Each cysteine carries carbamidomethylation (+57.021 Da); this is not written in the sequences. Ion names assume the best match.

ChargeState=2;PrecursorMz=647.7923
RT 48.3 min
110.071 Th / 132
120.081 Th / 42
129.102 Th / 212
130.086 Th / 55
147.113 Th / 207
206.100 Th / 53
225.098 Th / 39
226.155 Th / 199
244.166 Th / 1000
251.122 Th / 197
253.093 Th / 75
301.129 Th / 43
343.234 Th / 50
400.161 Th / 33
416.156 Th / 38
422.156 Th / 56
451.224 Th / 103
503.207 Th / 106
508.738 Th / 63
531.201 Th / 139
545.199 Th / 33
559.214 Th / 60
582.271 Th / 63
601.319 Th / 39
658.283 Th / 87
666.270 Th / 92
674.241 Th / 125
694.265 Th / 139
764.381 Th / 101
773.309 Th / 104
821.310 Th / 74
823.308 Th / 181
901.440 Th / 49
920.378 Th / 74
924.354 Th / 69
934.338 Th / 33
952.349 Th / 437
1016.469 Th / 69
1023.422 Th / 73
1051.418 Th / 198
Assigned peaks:
y1	147.113
y2	244.166
y3	343.234
y5	601.319
y6	764.381
y7	901.440
y7^2	451.224
y8	1016.469
y8^2	508.738
y9^2	582.271
b4	531.201
b5	694.265
b6	823.308
b7	952.349
b8	1051.418
y1-H2O	129.102
y1-NH3	130.086
y2-H2O	226.155
b7-H2O	934.338
a2	251.122
a4	503.207
a5	666.270
a7	924.354
a8	1023.422
DH-CO internal	225.098
DH internal	253.093
HY internal	301.129
FDH internal	400.161
DHY internal	416.156
YEE internal	422.156
DHYE internal	545.199
HYEE internal	559.214
immonium H	110.071
immonium F	120.081
Proposed peptide: MFDHYEEVPK
Conf.: almost certain, 99%
Modifications: none; Elemental formula: C59H83N13O18S; Calculated mass: 1293.5700 Da; Error: +0.1 ppm; Explained intensity: 90%; Bond coverage: 9 of 9; Observed mass: 1293.570 Da; Termini: one end was not made by the enzyme; Order not shown by the fragments: none

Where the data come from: The sample was digested using trypsin. The instrument in this experiment was Orbitrap Exploris 480; ions were fragmented by HCD.